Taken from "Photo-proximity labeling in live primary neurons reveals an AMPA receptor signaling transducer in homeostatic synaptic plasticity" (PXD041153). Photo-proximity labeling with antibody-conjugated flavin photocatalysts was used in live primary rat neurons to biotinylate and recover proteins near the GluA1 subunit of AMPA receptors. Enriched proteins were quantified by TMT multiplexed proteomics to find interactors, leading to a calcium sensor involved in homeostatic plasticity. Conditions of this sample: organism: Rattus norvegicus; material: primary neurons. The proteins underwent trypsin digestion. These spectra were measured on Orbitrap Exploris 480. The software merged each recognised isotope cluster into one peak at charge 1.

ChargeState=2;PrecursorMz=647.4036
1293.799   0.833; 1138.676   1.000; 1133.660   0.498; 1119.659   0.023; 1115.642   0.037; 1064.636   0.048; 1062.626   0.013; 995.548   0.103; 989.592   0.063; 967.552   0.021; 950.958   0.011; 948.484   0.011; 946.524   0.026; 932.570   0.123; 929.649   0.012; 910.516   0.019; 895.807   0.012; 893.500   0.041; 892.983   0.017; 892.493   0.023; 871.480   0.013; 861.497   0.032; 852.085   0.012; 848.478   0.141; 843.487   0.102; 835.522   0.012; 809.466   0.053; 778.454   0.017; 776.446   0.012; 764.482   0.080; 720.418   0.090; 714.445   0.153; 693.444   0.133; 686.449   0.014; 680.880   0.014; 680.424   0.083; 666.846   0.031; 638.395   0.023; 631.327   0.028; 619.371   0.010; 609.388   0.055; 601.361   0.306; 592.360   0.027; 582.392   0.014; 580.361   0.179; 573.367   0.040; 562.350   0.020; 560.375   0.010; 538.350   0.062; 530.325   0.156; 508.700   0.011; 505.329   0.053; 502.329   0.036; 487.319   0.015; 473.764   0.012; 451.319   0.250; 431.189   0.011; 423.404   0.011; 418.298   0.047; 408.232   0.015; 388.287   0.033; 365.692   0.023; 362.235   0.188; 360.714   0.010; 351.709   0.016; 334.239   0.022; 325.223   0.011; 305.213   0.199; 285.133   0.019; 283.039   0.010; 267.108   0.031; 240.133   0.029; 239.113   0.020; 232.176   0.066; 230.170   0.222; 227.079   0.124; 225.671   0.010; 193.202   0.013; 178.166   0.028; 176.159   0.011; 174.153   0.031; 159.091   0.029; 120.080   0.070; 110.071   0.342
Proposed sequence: [+304.2071]-GPAAIQ[+0.9840]K[+304.2071]
Match probability: 99%
Other possibilities: none close
Mods: a TMTpro tag on the N-terminus, deamidation on Q6 and a TMTpro tag on K7 | Monoisotopic mass: 1292.7949 Da | Precursor error: -1.8 ppm | Bonds covered: 6 of 6 | Precursor neutral mass: 1292.793 Da | Stretches of unproven order: none
Fragment ions: 451.319 = y1 +K[+304.2071], 580.361 = y2 +Q[+0.9840], 693.444 = y3 +I, 764.482 = y4 +A, 835.522 = y5 +A, 932.570 = y6 +P, 362.235 = b1 +[+304.2071]-G, 530.325 = b3 +PA, 601.361 = b4 +A, 714.445 = b5 +I, 843.487 = b6 +Q[+0.9840], 562.350 = y2-H2O, 334.239 = a1, 502.329 = a3, 573.367 = a4, 686.449 = a5, 638.395 = prec-H2O++, 1293.799 = prec, 240.133 = int. PAA, 305.213 = intact tag